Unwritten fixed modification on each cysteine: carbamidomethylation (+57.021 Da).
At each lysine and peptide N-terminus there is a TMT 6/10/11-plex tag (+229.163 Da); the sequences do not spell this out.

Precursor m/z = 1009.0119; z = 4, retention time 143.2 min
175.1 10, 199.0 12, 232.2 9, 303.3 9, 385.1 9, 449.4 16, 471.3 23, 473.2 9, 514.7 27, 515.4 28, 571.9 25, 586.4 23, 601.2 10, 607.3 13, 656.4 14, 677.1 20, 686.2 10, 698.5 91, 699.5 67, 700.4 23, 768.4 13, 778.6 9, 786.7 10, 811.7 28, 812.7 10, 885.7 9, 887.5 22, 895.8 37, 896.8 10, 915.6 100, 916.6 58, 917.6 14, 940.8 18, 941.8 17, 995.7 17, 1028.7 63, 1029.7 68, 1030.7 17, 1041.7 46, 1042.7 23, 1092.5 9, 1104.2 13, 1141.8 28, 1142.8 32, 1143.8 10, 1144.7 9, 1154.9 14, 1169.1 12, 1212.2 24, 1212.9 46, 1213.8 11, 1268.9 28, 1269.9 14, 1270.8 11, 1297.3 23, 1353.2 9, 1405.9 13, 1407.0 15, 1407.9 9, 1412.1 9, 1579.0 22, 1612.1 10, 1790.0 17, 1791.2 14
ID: LQDISELLATGAGLSESEAEPDGDHNITELPQAVAGR, probability 0.99
Formula: C168[13C]4H279N46[15N]O64; Precursor mass error: +1.4 ppm; Matched intensity: 51%; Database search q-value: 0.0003; Protein: Suppressor of SWI4 1 homolog (PPAN, Q9NQ55); Residues: 224-260; Protein's organism: Homo sapiens; Order not fixed by the main ion series: L1-D3, I4-S5, T10-G11, A12-E18, A19-E20, P21-D24, T28-E29, P31-V34
Peak labels:
b6: 915.6
y7: 698.5
b7: 1028.7
b6 isotope: 916.6
b9: 1212.9
y10: 1041.7
y17 2+: 895.8
y8: 811.7
b8: 1141.8
y12: 1268.9
b3: 586.4
y10 isotope: 1042.7
y19 2+: 995.7
y17: 1790.0
y12 isotope: 1269.9
y17 isotope: 1791.2
y11: 1154.9
y13: 1405.9
b9 isotope: 1213.8
y1: 175.1
b5: 786.7
b11 2+: 686.2
y8 isotope: 812.7
b14 or b29 2+: 1612.1
y2: 232.2
y3: 303.3

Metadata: The sample was prepared from Homo sapiens. Enzyme: trypsin. Spectra from Orbitrap Fusion, fragmentation method HCD. Fragment masses are of low resolution, good to about 0.5 m/z.